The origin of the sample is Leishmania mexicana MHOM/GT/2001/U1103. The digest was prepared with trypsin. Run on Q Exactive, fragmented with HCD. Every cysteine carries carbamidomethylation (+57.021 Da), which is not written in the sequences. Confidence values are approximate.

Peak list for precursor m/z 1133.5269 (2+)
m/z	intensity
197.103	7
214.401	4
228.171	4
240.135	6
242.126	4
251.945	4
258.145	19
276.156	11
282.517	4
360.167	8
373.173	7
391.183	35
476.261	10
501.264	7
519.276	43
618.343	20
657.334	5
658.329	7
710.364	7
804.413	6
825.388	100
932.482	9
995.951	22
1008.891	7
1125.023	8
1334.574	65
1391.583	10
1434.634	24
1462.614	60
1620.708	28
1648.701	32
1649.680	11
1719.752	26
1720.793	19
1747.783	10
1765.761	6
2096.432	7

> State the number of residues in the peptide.
A total of 20 residues.

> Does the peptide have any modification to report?
Modifications to report: none.

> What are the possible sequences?
GRYVYADGSSYDGAWVKDEK [firm, 99%]

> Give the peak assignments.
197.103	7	b2-NH3
214.401	4	unassigned
228.171	4	int(VK)
240.135	6	unassigned
242.126	4	unassigned
251.945	4	unassigned
258.145	19	y2-H2O
276.156	11	y2
282.517	4	unassigned
360.167	8	b3-NH3
373.173	7	y3-H2O
391.183	35	y3
476.261	10	b4
501.264	7	y4-H2O
519.276	43	y4
618.343	20	y5
657.334	5	unassigned
658.329	7	unassigned
710.364	7	b6
804.413	6	y6
825.388	100	b7
932.482	9	y8
995.951	22	b18++
1008.891	7	unassigned
1125.023	8	prec-NH3++
1334.574	65	b12
1391.583	10	b13
1434.634	24	a14
1462.614	60	b14
1620.708	28	a15
1648.701	32	b15
1649.680	11	unassigned
1719.752	26	unassigned
1720.793	19	unassigned
1747.783	10	b16
1765.761	6	unassigned
2096.432	7	unassigned

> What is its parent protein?
Phosphatidylinositol 4-phosphate 5-kinase (LMXM_05_1080, E9AKL5), residues 307 to 326.

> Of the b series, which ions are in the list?
b4, b6, b7, b12, b13, b14, b15, b16 and b18.